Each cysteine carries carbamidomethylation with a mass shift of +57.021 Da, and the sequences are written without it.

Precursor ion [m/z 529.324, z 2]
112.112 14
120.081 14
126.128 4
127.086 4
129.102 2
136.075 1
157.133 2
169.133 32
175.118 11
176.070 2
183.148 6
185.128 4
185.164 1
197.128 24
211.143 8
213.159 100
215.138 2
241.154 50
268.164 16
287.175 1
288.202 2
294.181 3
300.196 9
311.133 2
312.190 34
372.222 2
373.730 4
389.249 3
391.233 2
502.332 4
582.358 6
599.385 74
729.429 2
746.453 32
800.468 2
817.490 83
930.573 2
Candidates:
1. (+26.02)-TLAFPLTIR: 80%
Observed mass: 1056.633 Da
Matched peaks: {"a2": 213.159, "y7": 817.490, "y5": 599.385, "b2": 241.154, "b3": 312.190, "y6": 746.453, "LT-H2O internal": 197.128, "F immonium": 120.081, "y1": 175.118, "y5++": 300.196, "PL internal": 211.143, "y5-NH3": 582.358, "PL-CO internal": 183.148, "y6++": 373.730, "LA internal": 185.128, "y4": 502.332, "y3": 389.249, "b3-H2O": 294.181, "y2": 288.202, "y8": 930.573, "LT internal": 215.138, "y3-NH3": 372.222, "y6-NH3": 729.429, "LA-CO internal": 157.133, "y7-NH3": 800.468}

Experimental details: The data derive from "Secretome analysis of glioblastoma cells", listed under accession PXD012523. This sample is of Homo sapiens origin. Peptides were generated by digestion with trypsin. Instrument: Q Exactive (fragmentation by HCD).